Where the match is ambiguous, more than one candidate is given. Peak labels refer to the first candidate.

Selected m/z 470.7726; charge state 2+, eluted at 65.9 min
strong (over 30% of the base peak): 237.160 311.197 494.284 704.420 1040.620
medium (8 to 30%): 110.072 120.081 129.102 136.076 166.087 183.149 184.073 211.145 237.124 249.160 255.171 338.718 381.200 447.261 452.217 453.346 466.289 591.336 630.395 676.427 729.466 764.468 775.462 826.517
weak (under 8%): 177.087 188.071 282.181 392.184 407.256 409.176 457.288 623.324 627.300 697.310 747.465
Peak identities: {"y(1) +F": 166.09, "y(2) +A": 237.12, "y(4) +PL": 447.26, "b(3) +RSH": 381.20, "b(4) +I": 494.28, "b(5) +P": 591.34, "b(6) +L": 704.42, "b(7) +A": 775.46, "a(4)": 466.29, "a(6)": 676.43, "a(7)": 747.47, "internal PLA": 282.18, "H immonium": 110.07, "F immonium": 120.08}
Best hit: RSHIPLAF (secure)
Matched intensity: 42%
Cleavages seen: 5 of 7
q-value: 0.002
Order not shown by the fragments: R1-H3

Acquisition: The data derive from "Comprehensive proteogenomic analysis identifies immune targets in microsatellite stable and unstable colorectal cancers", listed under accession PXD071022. Taxonomy: Homo sapiens. The sample: material: primary tumor tissue (colon); clinical group: colorectal adenocarcinoma; extract: HLA class I peptides (W6/32 immunoprecipitation). No protease step here; the peptides were measured undigested. Source instrument: Orbitrap Ascend.